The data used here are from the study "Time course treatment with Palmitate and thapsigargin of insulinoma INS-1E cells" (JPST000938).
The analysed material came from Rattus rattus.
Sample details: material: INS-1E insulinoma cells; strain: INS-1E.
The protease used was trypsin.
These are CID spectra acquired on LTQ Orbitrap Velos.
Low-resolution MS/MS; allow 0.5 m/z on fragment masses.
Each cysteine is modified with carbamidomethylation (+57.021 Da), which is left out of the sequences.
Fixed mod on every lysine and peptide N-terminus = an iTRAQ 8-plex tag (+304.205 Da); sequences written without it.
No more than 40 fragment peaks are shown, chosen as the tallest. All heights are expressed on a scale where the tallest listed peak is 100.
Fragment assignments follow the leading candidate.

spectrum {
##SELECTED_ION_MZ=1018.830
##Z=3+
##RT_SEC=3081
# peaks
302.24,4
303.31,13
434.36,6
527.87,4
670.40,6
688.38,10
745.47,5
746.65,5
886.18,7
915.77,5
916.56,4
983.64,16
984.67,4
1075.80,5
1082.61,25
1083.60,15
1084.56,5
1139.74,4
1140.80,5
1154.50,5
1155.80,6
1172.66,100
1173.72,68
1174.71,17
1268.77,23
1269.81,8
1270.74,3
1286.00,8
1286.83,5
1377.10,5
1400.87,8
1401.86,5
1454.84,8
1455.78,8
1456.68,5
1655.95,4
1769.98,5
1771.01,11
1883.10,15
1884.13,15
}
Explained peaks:
303.31: y2 +QR
745.47: y6
915.77: y8 +GL
1075.80: y9 +C
1172.66: y10 +P
1286.00: y11 +L
1400.87: y12 +D
434.36: b1 +E
983.64: b5
1082.61: b6 +V
1139.74: b7 +G
1268.77: b8 +E
1454.84: b10 +GE
1769.98: b13 +SLD
1883.10: b14 +L
1377.10: b22^2
984.67: b5 isotope
1083.60: b6 isotope
1173.72: y10 isotope
1269.81: b8 isotope
1286.83: y11 isotope
1401.86: y12 isotope
1455.78: b10 isotope
1884.13: b14 isotope
Matches:
- ELCFEVGEGESLDLPCGLEEAIQR	high, 99%
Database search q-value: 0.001 | Protein match: Peptidyl-prolyl cis-trans isomerase FKBP4 (Fkbp4, Q9QVC8) | Measured neutral mass: 3053.468 Da | Order not shown by the fragments: L2-E5, G9-E10, S11-L12, G17-L18, E19-I22, Q23-R24